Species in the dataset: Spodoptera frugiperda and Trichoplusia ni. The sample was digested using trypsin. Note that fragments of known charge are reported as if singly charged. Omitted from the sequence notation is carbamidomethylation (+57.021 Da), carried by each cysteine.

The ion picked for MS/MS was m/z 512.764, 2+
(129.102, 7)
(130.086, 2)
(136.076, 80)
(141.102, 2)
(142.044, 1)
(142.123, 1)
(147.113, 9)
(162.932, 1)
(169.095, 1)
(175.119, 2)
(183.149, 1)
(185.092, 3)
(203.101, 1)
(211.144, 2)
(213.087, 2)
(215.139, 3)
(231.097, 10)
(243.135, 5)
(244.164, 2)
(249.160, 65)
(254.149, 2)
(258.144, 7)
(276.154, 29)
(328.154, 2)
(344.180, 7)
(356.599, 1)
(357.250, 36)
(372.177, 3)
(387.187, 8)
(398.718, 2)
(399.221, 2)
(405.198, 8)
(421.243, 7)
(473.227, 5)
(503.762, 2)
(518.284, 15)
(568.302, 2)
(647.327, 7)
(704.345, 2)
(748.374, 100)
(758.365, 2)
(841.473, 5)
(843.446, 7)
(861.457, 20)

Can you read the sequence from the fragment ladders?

The uncharged mass of the precursor at m/z 512.764 (2+) is 1023.513 Da.

y series, read from the C-terminus, starting from water plus a proton (19.018):
y1 147.113: +128.095 = K
y2 276.154: +129.041 = E
y3 405.198: +129.044 = E
y4 518.284: +113.086 = L/I
y5 647.327: +129.043 = E
y6 748.374: +101.047 = T
y7 861.457: +113.083 = L/I
From the final y ion to the whole peptide (MH+): 163.06 = Y

The matching peptide is YLTELEEK; 1023.512 Da is its calculated mass. Note that the steps do not separate L from I.

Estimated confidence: confident
Peak identities: 129.10 (y1-H2O), 130.09 (y1-NH3), 136.08 (immonium Y), 147.11 (y1), 203.10 (int(TE-CO)), 213.09 (int(TE-H2O)), 215.14 (int(LT)), 231.10 (int(TE)), 243.14 (int(EL)), 249.16 (a2), 258.14 (y2-H2O), 276.15 (y2), 344.18 (int(LTE)), 372.18 (int(ELE)), 387.19 (y3-H2O), 405.20 (y3), 473.23 (int(TELE)), 503.76 (p-H2O^2+), 518.28 (y4), 647.33 (y5), 748.37 (y6), 843.45 (y7-H2O), 861.46 (y7)